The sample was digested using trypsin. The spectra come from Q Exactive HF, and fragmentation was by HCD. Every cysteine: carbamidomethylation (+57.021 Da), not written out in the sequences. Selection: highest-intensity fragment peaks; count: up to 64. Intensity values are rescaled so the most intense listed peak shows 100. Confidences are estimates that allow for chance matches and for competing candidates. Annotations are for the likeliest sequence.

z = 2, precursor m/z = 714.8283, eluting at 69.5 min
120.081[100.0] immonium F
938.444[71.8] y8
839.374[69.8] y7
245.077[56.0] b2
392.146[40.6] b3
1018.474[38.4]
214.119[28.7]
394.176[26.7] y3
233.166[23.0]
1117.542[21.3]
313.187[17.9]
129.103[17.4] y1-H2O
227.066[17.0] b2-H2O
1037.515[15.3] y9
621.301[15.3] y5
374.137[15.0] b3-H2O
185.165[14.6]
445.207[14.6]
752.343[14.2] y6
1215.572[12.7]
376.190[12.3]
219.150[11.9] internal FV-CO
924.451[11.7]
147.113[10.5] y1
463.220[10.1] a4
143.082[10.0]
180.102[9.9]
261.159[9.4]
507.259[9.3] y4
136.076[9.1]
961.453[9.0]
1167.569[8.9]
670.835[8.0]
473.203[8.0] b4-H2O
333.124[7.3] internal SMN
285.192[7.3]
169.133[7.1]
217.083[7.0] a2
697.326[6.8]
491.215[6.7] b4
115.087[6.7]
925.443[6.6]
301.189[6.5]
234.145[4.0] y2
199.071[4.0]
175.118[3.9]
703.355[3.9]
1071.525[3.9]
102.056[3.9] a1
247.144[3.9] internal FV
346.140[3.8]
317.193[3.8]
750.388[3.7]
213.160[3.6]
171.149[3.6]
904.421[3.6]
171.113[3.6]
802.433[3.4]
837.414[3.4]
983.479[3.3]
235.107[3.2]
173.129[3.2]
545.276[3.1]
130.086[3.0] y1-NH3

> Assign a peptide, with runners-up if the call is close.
{"EDFVVSMNLCSK": 0.99}